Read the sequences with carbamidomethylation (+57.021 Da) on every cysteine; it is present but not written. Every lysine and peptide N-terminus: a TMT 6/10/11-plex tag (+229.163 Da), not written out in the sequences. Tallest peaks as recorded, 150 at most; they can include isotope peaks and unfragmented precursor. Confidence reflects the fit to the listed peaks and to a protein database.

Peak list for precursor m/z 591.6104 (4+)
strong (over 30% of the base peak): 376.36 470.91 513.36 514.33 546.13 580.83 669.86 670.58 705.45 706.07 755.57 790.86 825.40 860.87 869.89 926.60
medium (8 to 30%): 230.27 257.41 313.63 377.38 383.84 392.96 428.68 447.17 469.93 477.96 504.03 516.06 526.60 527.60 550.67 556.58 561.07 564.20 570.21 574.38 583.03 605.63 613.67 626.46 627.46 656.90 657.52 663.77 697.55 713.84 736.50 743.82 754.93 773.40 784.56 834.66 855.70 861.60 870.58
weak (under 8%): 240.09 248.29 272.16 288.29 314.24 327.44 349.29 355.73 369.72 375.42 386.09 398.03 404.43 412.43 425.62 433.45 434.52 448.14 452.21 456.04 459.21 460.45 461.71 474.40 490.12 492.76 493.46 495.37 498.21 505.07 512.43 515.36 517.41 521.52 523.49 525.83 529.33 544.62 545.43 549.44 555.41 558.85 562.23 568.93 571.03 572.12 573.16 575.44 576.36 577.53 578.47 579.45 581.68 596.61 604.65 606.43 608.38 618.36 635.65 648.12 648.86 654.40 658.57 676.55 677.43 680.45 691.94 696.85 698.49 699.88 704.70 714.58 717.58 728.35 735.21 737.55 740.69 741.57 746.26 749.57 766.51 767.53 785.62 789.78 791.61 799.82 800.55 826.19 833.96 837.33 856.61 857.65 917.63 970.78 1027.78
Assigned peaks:
y2	513.36
y1	376.36
b12++	705.45
b16++	869.89
y2 iso1	514.33
b11++	669.86
b14++	790.86
b8++	526.60
y3	626.46
y2++	257.41
b7++	469.93
b9++	570.21
b9-H2O++	561.07
y12++	713.84
y5	784.56
b10++	605.63
y5++	392.96
y6	855.70
b13++	754.93
y11++	656.90
y3 iso1	627.46
y7++	477.96
y10++	613.67
y4	697.55
b5++	383.84
y1 iso1	377.38
y5 iso1	785.62
y6 iso1	856.61
y4 iso1	698.49
Best match: RGPLLTALSAEAVASALHK [99%]
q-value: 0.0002 | From protein: Centrosome-associated protein CEP250 (CEP250, Q9BV73) | Position in protein: 1229-1247 | Species: Homo sapiens | Stretches of unproven order: R1-L5, T6-A7

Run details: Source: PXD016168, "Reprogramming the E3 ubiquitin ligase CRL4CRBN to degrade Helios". Biological source: Homo sapiens. Conditions of this sample: run type: fraction series; strain: Jurkat; material: cells; health: T-cell acute lymphoblastic leukemia cell line; time: 4 hours; tmt channels: vehicle (DMSO) x3, ALV1 1 µM, ALV2 1 µM; fraction: 16. The proteins were cleaved with trypsin. The measurements used Orbitrap Fusion Lumos as the mass spectrometer and CID for fragmentation. Fragment tolerance: 0.5 m/z.